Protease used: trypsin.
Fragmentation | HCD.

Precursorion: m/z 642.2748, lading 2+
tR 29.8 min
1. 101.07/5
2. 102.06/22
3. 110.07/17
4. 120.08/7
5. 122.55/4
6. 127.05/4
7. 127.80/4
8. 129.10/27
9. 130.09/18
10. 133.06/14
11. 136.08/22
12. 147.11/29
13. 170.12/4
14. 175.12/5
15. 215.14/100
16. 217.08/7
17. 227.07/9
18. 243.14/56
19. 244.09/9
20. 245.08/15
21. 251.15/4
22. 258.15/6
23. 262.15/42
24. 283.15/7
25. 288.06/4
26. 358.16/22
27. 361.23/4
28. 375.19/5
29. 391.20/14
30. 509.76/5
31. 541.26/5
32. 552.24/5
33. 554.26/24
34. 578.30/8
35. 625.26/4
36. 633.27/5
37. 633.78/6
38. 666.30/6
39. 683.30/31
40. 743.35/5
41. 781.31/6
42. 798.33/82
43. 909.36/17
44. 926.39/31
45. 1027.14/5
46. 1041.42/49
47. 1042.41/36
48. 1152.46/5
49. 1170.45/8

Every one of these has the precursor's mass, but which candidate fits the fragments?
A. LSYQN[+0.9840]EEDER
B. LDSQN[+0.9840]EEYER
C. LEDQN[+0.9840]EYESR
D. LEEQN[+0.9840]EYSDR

Which one? C, LEDQN[+0.9840]EYESR. Totals of matched b and y ions: 2 for A, 2 for B, 11 for C and 4 for D.

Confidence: confident, 99%
What each peak is:
y1: 175.12
y2: 262.15
y3: 391.20
y4: 554.26
y5: 683.30
y6: 798.33
y7: 926.39
y8: 1041.42
y9: 1170.45
b2: 243.14
b3: 358.16
y6-NH3: 781.31
y7-NH3: 909.36
y9-H2O: 1152.46
a2: 215.14
p-H2O++: 633.27
internal ES: 217.08
internal ED-H2O: 227.07
internal DQ: 244.09
internal ED: 245.08
imm. Q: 101.07
imm. E: 102.06
imm. Y: 136.08
p-H2O++ 13C: 633.78